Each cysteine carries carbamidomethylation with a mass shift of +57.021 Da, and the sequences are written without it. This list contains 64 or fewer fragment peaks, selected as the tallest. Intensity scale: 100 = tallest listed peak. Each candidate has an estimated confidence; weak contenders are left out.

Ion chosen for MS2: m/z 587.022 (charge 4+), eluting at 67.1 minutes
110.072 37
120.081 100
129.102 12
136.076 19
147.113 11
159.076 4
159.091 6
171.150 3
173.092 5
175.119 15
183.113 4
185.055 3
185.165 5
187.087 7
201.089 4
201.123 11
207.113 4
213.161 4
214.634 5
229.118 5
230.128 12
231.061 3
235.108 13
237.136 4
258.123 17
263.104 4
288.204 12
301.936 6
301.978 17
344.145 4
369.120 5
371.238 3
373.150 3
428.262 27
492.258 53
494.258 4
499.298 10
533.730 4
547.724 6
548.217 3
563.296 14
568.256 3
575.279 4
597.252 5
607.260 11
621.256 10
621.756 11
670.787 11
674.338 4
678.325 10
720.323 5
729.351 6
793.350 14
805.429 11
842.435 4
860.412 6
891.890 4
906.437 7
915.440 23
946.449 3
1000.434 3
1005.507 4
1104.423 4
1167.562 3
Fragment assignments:
| m/z | ion |
|---|---|
| 175.119 | y1+ |
| 288.204 | y2+ |
| 492.258 | y4+ |
| 563.296 | y5+ |
| 678.325 | y6+ |
| 793.350 | y7+ |
| 906.437 | y8+ |
| 1005.507 | y9+ |
| 263.104 | b2+ |
| 621.256 | b10++ |
| 670.787 | b11++ |
| 720.323 | b12++ |
| 891.890 | b15++ |
| 371.238 | y3-CH4SO+ |
| 428.262 | y4-CH4SO+ |
| 499.298 | y5-CH4SO+ |
| 729.351 | y7-CH4SO+ |
| 842.435 | y8-CH4SO+ |
| 235.108 | a2+ |
| 185.165 | internal-VI-CO |
| 201.123 | internal-ID-CO |
| 213.161 | internal-VI |
| 229.118 | internal-ID |
| 231.061 | internal-DD |
| 237.136 | internal-HV |
| 344.145 | internal-IDD |
| 110.072 | immonium H |
| 120.081 | immonium F |
| 621.756 | b10++ M+1 |
Peptide: FDDTHLCNTHVVIDDAGM[Oxidation]IR [near certain, 99%]
PTMs: oxidation on M18
Intensity explained: 63%
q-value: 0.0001
Order taken from the database: F1-D2, D3-H10, G17-M18

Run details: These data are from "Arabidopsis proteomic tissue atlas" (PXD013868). Source species: Arabidopsis thaliana. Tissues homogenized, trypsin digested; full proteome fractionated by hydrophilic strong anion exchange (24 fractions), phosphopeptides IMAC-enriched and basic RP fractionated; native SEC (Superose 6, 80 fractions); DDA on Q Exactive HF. Sample details: strain: Columbia-0; genotype: wild type. Proteins were subjected to digestion with trypsin. Acquisition details: instrument Q Exactive HF, fragmentation HCD.